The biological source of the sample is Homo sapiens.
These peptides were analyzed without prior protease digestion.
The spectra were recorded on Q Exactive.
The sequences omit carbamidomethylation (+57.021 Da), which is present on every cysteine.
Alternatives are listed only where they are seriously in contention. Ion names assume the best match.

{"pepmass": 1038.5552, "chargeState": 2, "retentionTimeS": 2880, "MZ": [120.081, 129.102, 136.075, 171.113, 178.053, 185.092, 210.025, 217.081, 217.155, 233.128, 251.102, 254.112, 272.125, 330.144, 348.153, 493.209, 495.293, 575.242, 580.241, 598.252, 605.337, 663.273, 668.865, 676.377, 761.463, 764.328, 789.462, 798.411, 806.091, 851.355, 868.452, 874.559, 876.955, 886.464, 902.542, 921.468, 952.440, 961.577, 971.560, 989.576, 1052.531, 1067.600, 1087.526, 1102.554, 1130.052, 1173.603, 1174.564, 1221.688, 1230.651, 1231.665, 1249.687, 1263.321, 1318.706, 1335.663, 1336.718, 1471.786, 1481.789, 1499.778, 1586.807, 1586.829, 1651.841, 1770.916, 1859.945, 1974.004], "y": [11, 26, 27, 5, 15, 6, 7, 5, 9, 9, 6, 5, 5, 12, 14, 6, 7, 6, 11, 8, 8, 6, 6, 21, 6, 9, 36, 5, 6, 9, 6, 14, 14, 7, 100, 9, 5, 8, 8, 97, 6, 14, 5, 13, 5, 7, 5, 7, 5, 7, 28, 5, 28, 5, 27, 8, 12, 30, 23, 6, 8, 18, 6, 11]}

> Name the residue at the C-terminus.
Valine, written V.

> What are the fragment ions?
217.155 y2 +VV, 1087.526 y10, 1174.564 y11 +S, 1471.786 y14 +ALL, 605.337 b5, 676.377 b6 +A, 789.462 b7 +L, 902.542 b8 +L, 989.576 b9 +S, 495.293 b9^2+, 1249.687 b11 +PY, 1336.718 b12 +S, 668.865 b12^2+, 1499.778 b13 +Y, 1586.829 b14 +S, 1859.945 b17 +TTA, 971.560 b9-18, 1231.665 b11-18, 1318.706 b12-18, 1481.789 b13-18, 1770.916 b16-18, 921.468 b17-18^2+, 761.463 a7, 961.577 a9, 1221.688 a11, 171.113 internal AV, 185.092 internal SP, 251.102 internal YS, 330.144 internal SPY-18, 348.153 internal SPY, 598.252 internal PYSYS, 136.075 imm Y

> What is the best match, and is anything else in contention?
RYTIAALLSPYSYSTTAVV
Reliability: 0.99
Also possible: none found